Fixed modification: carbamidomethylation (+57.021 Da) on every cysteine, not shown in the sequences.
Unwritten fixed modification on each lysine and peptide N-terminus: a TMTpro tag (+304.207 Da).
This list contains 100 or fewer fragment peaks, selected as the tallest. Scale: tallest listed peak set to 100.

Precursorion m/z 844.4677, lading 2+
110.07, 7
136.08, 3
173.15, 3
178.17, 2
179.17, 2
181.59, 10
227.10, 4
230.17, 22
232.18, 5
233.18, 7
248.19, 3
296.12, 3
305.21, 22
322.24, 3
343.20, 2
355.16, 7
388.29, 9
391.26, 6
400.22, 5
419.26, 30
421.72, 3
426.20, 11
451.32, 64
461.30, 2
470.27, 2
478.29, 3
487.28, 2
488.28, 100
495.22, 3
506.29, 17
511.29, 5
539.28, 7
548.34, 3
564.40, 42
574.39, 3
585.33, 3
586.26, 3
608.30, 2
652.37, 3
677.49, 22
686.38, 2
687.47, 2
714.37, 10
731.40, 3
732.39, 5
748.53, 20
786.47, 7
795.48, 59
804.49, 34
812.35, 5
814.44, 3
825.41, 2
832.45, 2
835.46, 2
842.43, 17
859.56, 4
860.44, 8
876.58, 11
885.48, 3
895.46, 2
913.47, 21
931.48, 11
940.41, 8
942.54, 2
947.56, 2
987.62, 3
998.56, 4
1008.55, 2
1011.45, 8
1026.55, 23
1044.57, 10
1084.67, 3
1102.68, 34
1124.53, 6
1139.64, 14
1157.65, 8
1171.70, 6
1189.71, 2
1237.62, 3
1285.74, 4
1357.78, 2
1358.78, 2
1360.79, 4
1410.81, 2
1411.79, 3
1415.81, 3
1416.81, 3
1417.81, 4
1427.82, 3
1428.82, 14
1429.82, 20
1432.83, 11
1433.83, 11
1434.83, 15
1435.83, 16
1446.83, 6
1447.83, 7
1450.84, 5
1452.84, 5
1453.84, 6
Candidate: NS[Phospho]PEQAIIK
Conf.: almost certain
Mods: phosphorylation on S2; Calculated mass: 1686.9203 Da; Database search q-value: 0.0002; Protein: Macro domain-containing protein (PF3D7_0717100, C0H4N1); Taxon: Plasmodium falciparum
Peak annotations: [(488.28, "b2-H3PO4"), (451.32, "y1"), (795.48, "p-H3PO4^2+"), (564.40, "y2"), (1102.68, "y7"), (419.26, "b1"), (1026.55, "b7-H3PO4"), (677.49, "y3"), (305.21, "cleaved tag"), (913.47, "b6-H3PO4"), (748.53, "y4"), (842.43, "b5-H3PO4"), (1139.64, "b8-H3PO4"), (426.20, "PEQA internal"), (876.58, "y5"), (714.37, "b4-H3PO4"), (940.41, "b5"), (1011.45, "b6"), (355.16, "PEQ internal"), (539.28, "PEQAI internal"), (1124.53, "b7"), (391.26, "a1"), (1171.70, "y8-H3PO4"), (812.35, "b4"), (859.56, "y5-NH3"), (227.10, "PE internal"), (652.37, "PEQAII internal"), (586.26, "b2"), (585.33, "b3-H3PO4"), (987.62, "y6-H2O"), (1237.62, "b8"), (1084.67, "y7-H2O"), (835.46, "p-H2O^2+")]

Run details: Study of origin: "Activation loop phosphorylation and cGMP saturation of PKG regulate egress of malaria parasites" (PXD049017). Species of origin: Plasmodium falciparum 3D7. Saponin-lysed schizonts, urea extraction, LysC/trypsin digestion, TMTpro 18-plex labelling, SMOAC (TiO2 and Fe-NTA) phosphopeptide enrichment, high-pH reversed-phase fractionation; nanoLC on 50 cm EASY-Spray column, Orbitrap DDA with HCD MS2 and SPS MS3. Recorded for this sample: strain: 3D7; material: schizonts; treatment: compound 2 for 2 h then washout for 15 min; extract: phosphopeptides (SMOAC TiO2 and Fe-NTA), high pH reversed-phase fraction; tmt mix: PKG-GFP control, pkg T695A and pkg T695E lines (rapamycin treated), 3 biological x 2 technical replicates; fraction: 4. The digest was prepared with trypsin. Note that the data were acquired on Orbitrap Eclipse with HCD fragmentation.